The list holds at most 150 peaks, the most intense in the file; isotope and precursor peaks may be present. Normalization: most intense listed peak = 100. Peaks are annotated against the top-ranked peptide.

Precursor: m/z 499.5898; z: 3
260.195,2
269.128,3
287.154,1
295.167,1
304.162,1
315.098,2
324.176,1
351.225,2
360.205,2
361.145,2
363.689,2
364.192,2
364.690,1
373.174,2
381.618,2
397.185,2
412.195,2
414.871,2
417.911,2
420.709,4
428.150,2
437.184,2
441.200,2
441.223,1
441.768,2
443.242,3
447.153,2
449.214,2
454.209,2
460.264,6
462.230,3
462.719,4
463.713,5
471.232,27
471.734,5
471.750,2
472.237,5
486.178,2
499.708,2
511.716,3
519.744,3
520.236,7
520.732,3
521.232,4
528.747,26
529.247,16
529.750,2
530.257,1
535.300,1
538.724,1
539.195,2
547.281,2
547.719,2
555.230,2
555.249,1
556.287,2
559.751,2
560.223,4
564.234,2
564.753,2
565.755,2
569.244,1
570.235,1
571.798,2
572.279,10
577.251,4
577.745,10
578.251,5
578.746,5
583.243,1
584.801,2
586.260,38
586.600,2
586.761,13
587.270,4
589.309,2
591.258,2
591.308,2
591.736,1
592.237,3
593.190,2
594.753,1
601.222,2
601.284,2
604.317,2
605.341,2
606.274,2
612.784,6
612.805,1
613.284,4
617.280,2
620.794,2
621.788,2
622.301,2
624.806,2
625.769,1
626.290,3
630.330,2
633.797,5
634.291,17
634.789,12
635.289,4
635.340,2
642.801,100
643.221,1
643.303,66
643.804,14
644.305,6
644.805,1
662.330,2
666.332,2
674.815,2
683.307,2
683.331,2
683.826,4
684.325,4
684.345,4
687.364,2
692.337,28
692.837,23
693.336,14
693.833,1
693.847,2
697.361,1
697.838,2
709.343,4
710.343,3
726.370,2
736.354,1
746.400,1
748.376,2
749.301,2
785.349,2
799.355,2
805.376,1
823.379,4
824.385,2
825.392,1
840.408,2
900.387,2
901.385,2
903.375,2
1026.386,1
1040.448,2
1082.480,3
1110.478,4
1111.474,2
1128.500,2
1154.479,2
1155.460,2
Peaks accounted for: 642.801 [y10 2+], 643.303 [y10 2+ M+1], 586.260 [y9 2+], 692.337 [y11 2+], 471.232 [y7 2+], 528.747 [y8 2+], 692.837 [y11 2+ M+1], 634.291 [y10-NH3 2+], 529.247 [y8 2+ M+1], 643.804 [y10 2+ M+2], 693.336 [y11 2+ M+2], 586.761 [y9 2+ M+1], 634.789 [y10-NH3 2+ M+1], 577.745 [y9-NH3 2+], 572.279 [y4-NH3], 520.236 [y8-NH3 2+], 644.305 [y10 2+ M+3], 460.264 [y3], 472.237 [y7 2+ M+2], 578.251 [y9-NH3 2+ M+1], 471.734 [y7 2+ M+1], 633.797 [y10-H2O 2+], 420.709 [y6 2+], 683.826 [y11-NH3 2+], 823.379 [y6-NH3], 462.719 [y7-NH3 2+], 684.325 [y11-NH3 2+ M+1], 709.343 [y5-NH3], 577.251 [y9-H2O 2+], 635.289 [y10-NH3 2+ M+2], 462.230 [y7-H2O 2+], 519.744 [y8-H2O 2+], 443.242 [y3-NH3], 710.343 [y5-NH3 M+1], 529.750 [y8 2+ M+2], 726.370 [y5], 840.408 [y6], 589.309 [y4], 824.385 [y6-NH3 M+1], 412.195 [y6-NH3 2+], 1154.479 [y9-NH3], 683.331 [y11-H2O 2+], 363.689 [y5 2+], 530.257 [y8 2+ M+3], 825.392 [y6-NH3 M+2], 693.833 [y11 2+ M+3], 304.162 [y2]
Best candidate: LVLDDTNHERER
Confidence in the match: high, 99%
Calculated mass: 1495.7379 Da
Error: +6.4 ppm
Explained intensity: 72%
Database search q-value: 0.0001
Protein's organism: Homo sapiens

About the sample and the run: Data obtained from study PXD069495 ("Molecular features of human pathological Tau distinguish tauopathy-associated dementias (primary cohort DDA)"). Organism(s): Homo sapiens. Conditions of this sample: material: cerebral cortex; clinical group: Alzheimer disease; extract: sarkosyl-insoluble fraction. The protease here was trypsin. The instrument in this experiment was timsTOF Pro.